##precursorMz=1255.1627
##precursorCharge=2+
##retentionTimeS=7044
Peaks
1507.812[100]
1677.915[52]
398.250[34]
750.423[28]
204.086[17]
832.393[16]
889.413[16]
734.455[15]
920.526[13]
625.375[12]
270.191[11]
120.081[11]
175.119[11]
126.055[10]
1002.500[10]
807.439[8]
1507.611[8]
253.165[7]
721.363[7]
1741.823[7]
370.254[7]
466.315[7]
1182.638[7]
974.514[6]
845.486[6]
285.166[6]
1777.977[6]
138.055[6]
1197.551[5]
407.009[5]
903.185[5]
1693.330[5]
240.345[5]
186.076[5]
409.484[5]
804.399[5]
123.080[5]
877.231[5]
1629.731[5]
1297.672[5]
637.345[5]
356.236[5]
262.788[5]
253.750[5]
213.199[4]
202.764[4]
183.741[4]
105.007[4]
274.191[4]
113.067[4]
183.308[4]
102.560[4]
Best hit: IRQPSC[+47.9847]VGLPLDFSVDSVLFLR
Est. probability: 0.35
Assignments: imm(F) 120.08, y1+ 175.12, b2-NH3+ 253.17, b2+ 270.19, int RQ 285.17, a3+ 370.25, b3+ 398.25, y6+ 734.46, a7+ 804.40, b7+ 832.39, b8+ 889.41, b9+ 1002.50, y10+ 1182.64, y11+ 1297.67, y13+ 1507.81, y15+ 1677.92

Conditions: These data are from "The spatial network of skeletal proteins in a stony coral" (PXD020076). The biological source of the sample is Stylophora pistillata. The sample: material: skeleton (cleaned skeletal powder); treatment: BS3 cross-linking; extract: EDTA-insoluble skeletal organic matrix. The proteins were cleaved with trypsin. Spectra were acquired on Q Exactive HF.